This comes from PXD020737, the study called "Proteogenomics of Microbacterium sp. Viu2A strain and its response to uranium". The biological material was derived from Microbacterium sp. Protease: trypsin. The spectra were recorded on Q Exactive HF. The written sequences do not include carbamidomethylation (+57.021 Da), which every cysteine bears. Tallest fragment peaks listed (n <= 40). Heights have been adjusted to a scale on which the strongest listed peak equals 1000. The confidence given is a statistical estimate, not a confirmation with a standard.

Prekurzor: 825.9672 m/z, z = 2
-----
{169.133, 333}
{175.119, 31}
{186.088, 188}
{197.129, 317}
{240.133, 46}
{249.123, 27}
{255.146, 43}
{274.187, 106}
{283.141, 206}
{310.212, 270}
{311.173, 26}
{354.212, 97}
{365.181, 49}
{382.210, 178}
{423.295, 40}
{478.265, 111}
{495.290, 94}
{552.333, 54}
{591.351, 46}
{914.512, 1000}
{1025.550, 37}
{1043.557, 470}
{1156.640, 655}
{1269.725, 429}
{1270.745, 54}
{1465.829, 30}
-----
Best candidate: ANPVLLEPLMAVEVR (secure)
Modifications: none | Calculated monoisotopic mass: 1649.9175 Da | Precursor mass error: +1.4 ppm | Share of listed intensity explained: 96% | Backbone bonds with an ion: 8 of 14 | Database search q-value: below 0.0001 | Protein: Elongation factor G (fusA, A0A4Y4B0X9) | Measured neutral mass: 1649.920 Da | Residues whose order the peaks leave open: A1-N2, P8-E13
Explained peaks:
y1: 175.119
y2: 274.187
y8: 914.512
y9: 1043.557
y10: 1156.640
y11: 1269.725
b2: 186.088
b3: 283.141
b4: 382.210
b5: 495.290
y9-H2O: 1025.550
b4-NH3: 365.181
b5-NH3: 478.265
b6-NH3: 591.351
a3: 255.146
a4: 354.212
PV-CO internal: 169.133
PV internal: 197.129
PVL internal: 310.212
NPV internal: 311.173
PVLL internal: 423.295